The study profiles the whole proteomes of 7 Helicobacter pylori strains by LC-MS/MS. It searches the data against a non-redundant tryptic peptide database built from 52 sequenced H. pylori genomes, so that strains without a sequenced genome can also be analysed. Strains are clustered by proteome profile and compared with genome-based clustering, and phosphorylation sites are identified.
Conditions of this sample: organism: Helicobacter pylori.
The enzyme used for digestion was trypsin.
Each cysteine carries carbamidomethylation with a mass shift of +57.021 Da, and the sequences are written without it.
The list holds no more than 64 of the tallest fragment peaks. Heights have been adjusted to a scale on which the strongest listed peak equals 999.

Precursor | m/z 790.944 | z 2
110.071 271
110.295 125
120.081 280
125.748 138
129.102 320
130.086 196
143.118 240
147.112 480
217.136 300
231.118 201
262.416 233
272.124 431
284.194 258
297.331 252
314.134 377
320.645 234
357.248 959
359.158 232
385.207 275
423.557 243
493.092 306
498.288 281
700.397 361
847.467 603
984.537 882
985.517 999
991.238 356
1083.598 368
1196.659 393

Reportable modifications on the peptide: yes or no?
No modifications to list.

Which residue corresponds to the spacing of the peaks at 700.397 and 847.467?
The match is phenylalanine (F): gap 147.070, residue mass 147.068.

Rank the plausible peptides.
  VDGIIVHFGGQTPLK - confident

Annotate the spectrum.
110.071 is Imm-H, 120.081 is Imm-F, 129.102 is y1-H2O, 130.086 is y1-NH3, 147.112 is y1, 272.124 is b3, 284.194 is internal GII, 357.248 is y3, 385.207 is b4, 498.288 is b5, 700.397 is y7, 847.467 is y8, 1083.598 is y10

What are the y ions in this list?
y1, y3, y7, y8 and y10.

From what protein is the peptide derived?
Carbamoyl phosphate synthase large chain (carB, O25577, Helicobacter pylori), residues 634 to 648.

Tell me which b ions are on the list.
b3, b4 and b5.